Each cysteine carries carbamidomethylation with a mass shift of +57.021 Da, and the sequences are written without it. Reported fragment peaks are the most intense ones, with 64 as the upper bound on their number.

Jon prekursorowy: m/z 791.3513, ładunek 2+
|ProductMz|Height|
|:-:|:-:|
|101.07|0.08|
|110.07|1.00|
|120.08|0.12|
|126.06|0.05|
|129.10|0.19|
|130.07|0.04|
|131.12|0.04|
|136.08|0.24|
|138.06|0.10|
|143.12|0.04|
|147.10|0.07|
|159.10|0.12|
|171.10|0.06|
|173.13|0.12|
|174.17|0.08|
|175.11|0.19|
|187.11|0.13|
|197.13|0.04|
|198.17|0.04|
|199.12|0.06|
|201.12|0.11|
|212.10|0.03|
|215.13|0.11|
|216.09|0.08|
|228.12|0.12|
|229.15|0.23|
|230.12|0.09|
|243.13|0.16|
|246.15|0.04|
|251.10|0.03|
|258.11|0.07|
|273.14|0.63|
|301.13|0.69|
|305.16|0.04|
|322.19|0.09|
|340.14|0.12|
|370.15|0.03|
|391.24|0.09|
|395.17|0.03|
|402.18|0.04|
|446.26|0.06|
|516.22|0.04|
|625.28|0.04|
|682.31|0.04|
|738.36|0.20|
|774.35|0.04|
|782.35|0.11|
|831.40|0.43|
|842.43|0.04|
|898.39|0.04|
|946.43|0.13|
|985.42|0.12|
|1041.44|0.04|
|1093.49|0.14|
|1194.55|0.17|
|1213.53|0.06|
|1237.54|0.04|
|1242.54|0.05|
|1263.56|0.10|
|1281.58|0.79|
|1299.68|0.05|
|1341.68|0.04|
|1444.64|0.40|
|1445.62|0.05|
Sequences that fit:
1. HYSTFDGTSYTFR (99%)
Calculated mass: 1580.6896 Da
Error: -1.0 ppm
Termini: one end was not made by the enzyme
Stretches of unproven order: G7-T11, F12-R13
Explained peaks: 110.07 H immonium, 1281.58 y11, 301.13 b2, 273.14 a2, 831.40 y7, 1444.64 y12, 136.08 Y immonium, 1194.55 y10, 1093.49 y9, 946.43 y8, 120.08 F immonium, 782.35 parent-H2O++, 1263.56 y11-H2O, 322.19 y2, 305.16 y2-NH3, 370.15 b3-H2O, 251.10 YS internal

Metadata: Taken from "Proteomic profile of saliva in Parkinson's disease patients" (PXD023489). Species: Homo sapiens. The study asks whether the salivary proteome differs between Parkinson's disease patients and age- and sex-matched healthy controls, as a potential source of biomarkers. Saliva from 24 patients and 15 controls was analysed by label-free LC-MS/MS, and upstream regulators were predicted. Saliva in urea buffer, reduced with TCEP, alkylated with IAA, SP3 bead cleanup, trypsin/Lys-C digestion; nanoAcquity BEH C18 nanoLC (160 min gradient) coupled to Q Exactive, data-dependent top-12, label-free. Sample details: material: saliva. The protease used was trypsin. Recorded on Q Exactive.